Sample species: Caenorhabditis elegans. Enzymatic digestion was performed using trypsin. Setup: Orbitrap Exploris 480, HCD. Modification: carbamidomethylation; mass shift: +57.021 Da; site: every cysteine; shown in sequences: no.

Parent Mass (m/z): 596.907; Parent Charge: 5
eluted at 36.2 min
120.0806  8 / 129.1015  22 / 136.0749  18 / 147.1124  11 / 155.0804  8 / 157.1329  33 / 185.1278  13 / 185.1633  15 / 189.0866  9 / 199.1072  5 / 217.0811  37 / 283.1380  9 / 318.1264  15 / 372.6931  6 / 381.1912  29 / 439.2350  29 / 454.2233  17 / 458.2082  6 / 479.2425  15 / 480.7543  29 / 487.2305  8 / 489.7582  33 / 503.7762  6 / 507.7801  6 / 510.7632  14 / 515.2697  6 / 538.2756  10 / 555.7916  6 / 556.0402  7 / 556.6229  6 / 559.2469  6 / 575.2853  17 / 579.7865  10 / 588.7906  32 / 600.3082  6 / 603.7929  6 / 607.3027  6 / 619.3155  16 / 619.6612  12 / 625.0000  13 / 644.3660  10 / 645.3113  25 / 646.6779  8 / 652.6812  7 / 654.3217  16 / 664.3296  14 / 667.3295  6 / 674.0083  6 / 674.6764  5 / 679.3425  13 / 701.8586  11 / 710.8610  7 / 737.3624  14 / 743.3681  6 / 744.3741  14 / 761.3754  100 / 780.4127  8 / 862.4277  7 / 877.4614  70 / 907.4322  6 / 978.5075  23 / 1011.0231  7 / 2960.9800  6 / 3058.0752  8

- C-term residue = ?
  Lysine (K)

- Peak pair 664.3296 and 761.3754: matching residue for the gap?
  A residue mass of 97.0528, that of proline (P), matches the observed gap of 97.0458.

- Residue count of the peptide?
  Peptide length = 28 residues.

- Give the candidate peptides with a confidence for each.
    ALADHHVYLEGTLLKPNM(+15.99)VTPGQSSASK, secure, 99%

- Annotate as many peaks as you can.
  y1-H2O+ 129.10 | imm. Y 136.07 | y1+ 147.11 | int. PG 155.08 | a2+ 157.13 | b2+ 185.13 | int. TP 199.11 | int. PGQ 283.14 | b7++ 372.69 | y8++ 381.19 | b8++ 454.22 | int. PNM(+15.99)V 458.21 | y5+ 479.24 | int. KPNM(+15.99) 487.23 | b9++ 510.76 | b10++ 575.29 | b11++ 603.79 | y6+ 607.30 | b17+++ 625.00 | b6+ 645.31 | b12++ 654.32 | y7+ 664.33 | b18+++ 674.01 | b13-H2O++ 701.86 | b13++ 710.86 | y8-H2O+ 743.37 | b7+ 744.37 | y8+ 761.38 | y9+ 862.43 | b8+ 907.43